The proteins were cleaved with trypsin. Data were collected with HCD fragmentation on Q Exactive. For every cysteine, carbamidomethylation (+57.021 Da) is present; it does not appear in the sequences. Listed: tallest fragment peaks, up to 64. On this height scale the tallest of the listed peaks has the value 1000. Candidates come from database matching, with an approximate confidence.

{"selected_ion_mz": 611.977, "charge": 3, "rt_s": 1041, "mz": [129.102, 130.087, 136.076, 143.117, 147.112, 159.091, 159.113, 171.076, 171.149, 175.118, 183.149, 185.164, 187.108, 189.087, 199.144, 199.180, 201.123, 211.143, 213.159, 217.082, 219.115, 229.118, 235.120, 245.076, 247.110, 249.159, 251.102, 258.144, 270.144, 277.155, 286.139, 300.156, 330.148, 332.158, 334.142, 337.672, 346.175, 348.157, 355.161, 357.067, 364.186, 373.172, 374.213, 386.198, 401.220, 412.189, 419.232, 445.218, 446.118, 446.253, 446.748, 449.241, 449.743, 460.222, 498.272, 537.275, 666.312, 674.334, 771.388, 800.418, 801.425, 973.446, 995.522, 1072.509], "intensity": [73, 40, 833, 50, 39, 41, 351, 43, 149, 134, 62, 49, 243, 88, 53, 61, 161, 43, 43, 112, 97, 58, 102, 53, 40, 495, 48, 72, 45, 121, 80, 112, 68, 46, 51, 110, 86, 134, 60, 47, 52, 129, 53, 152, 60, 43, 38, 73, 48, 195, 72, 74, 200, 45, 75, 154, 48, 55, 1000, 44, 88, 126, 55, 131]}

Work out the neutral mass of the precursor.
Using (m/z − 1.00728) × 3, the mass is 1832.909 Da.

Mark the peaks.
771.388 y6 | 136.076 imm(Y) | 249.159 a2 | 159.113 internal-SV-CO | 187.108 internal-SV | 201.123 internal-DI-CO | 537.275 y4 | 386.198 y6++ | 175.118 y1 | 1072.509 y9 | 373.172 internal-SVAD | 973.446 y8 | 277.155 b2 | 300.156 internal-ADI | 337.672 y5++ | 235.120 internal-PH | 346.175 b3-H2O | 286.139 internal-VAD | 258.144 internal-SVA | 229.118 internal-DI | 674.334 y5 | 374.213 y3 | 364.186 b3 | 185.164 internal-IV-CO | 251.102 internal-YS | 213.159 internal-IV

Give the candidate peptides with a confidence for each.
{"IYSVADIVSDPHYQAR": "99%"}

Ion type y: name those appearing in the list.
y1, y3, y4, y5, y6, y8 and y9.

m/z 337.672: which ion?
Peak at m/z 337.672, assigned y5++: the last 5 residues (HYQAR), charge 2+.